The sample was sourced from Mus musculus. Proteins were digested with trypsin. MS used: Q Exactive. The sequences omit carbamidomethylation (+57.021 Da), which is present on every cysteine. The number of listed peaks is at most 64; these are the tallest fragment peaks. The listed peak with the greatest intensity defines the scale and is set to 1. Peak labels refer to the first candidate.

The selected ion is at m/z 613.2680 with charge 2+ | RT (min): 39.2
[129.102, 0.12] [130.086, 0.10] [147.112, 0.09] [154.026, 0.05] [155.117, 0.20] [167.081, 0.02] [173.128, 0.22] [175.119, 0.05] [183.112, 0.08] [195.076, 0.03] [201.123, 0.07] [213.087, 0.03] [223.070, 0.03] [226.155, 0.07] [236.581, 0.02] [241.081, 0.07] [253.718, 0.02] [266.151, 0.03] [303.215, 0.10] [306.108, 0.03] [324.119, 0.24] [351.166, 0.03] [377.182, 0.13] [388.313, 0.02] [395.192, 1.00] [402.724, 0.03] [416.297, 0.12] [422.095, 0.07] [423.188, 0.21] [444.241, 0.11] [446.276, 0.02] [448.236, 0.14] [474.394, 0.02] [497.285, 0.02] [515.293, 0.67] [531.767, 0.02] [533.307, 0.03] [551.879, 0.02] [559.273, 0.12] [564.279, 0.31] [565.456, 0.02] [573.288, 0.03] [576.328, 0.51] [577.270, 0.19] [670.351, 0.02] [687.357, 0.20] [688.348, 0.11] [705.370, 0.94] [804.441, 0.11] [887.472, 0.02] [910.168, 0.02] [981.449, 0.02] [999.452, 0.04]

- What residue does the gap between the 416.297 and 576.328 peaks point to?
  Subtraction gives 160.031, which matches the residue mass of cysteine (C) with carbamidomethylation (160.031).

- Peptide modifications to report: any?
  Yes, this peptide has cyclisation to pyroglutamate on the N-terminus and phosphorylation on T3.

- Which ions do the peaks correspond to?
  147.112 y1, 303.215 y2, 416.297 y3, 576.328 y4, 705.370 y5, 804.441 y6, 402.724 y6(2+), 241.081 b2, 422.095 b3, 129.102 y1-18, 130.086 y1-17, 687.357 y5-18, 688.348 y5-17, 887.472 y7-98, 444.241 y7-98(2+), 223.070 b2-18, 324.119 b3-98, 423.188 b4-98, 981.449 b8-98, 213.087 a2, 564.279 precursor-98(2+)

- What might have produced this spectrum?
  {"[-17.0265]-QET[+79.9663]VECLRK": "99%"}

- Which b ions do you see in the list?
  b2 and b3.

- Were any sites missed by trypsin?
  The missed-cleavage count is 1, with no cut after R8.

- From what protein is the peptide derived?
  Calcium/calmodulin-dependent protein kinase type II subunit gamma (Camk2g, Q923T9), residues 285 to 293.

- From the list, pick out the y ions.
  y1, y2, y3, y4, y5 and y6.